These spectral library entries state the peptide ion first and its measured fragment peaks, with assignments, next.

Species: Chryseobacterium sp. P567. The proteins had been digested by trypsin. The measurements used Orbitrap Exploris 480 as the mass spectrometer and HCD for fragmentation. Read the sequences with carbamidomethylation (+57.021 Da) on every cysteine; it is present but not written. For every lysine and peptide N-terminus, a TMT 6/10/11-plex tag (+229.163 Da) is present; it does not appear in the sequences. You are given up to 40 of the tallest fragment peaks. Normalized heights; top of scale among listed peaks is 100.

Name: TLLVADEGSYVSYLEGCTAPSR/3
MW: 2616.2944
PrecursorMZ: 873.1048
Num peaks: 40
119.049 4
136.076 100 immonium Y
175.119 8 y1
187.071 5 internal AD
202.078 4
223.108 8 internal SY-CO
230.170 5 whole tag
245.077 7 internal DE
251.102 6 internal SY
328.731 4
332.160 7
342.177 9 y3-NH3
359.204 27 y3
430.241 10 y4
444.302 8 b2
486.284 4
514.794 5
531.288 6 y5
549.305 5
557.385 23 b3
656.454 36 b4
659.392 11
691.319 6 y6
727.491 21 b5
748.340 32 y7
814.432 5
842.517 26 b6
877.381 26 y8
927.516 6
971.560 11 b7
990.466 19 y9
1028.581 9 b8
1097.603 30 b9-H2O
1115.614 25 b9
1153.529 11 y10
1240.561 28 y11
1260.667 6 b10-H2O
1278.675 6 b10
1339.631 7 y12
1446.767 5 b12-H2O
Probability correct: 85%
Next best: TLVIADEGSYVSYLEGCTAPSR (15%)

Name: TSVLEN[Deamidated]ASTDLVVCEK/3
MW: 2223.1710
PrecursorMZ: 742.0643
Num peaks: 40
110.071 9
120.081 12
136.076 13
159.076 7 internal AS
171.076 9
202.078 19
230.170 39 whole tag
245.077 7 internal EN[Deamidated]
286.103 14 internal STD-H2O
301.244 8
304.114 17 internal STD
329.238 10
333.178 16 y3++
356.164 5
358.161 6 internal LEN[Deamidated]
376.276 55 y1
380.226 6
418.249 6 b2
473.258 16
490.178 6
504.769 5
505.318 50 y2
516.313 6
516.774 6
517.318 35 b3
534.346 6
604.387 7
630.402 51 b4
643.405 20
665.349 100 y3
682.418 6
759.444 59 b5
764.416 97 y4
863.484 29 y5
874.471 35 b6
945.508 50 b7
1032.538 8 b8
1155.599 19
1248.615 55 b10
1361.699 15 b11
Probability correct: 99%